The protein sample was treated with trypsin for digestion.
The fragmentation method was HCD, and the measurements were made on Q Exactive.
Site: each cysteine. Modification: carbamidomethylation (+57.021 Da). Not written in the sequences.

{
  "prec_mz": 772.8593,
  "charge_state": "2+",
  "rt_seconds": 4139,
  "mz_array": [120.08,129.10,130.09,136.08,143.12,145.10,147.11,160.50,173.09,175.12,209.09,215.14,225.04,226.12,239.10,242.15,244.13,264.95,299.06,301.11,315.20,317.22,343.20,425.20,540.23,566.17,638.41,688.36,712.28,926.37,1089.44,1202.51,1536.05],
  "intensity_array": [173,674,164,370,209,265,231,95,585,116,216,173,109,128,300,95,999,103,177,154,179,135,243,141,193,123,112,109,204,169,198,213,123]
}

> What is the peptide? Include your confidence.
TAAVLYDVGN(deam)DYDK, probability 98%

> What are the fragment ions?
129.10 = y1-H2O, 130.09 = y1-NH3, 136.08 = immonium Y, 145.10 = a2, 147.11 = y1, 173.09 = b2, 226.12 = b3-H2O, 242.15 = internal AAV, 244.13 = b3, 315.20 = a4, 343.20 = b4, 425.20 = y3, 540.23 = y4, 712.28 = y6, 926.37 = y8, 1089.44 = y9, 1202.51 = y10

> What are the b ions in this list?
b2, b3 and b4.

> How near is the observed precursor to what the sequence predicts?
With a calculated m/z of 772.8594, the error comes to -0.1 ppm.

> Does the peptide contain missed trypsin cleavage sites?
Zero.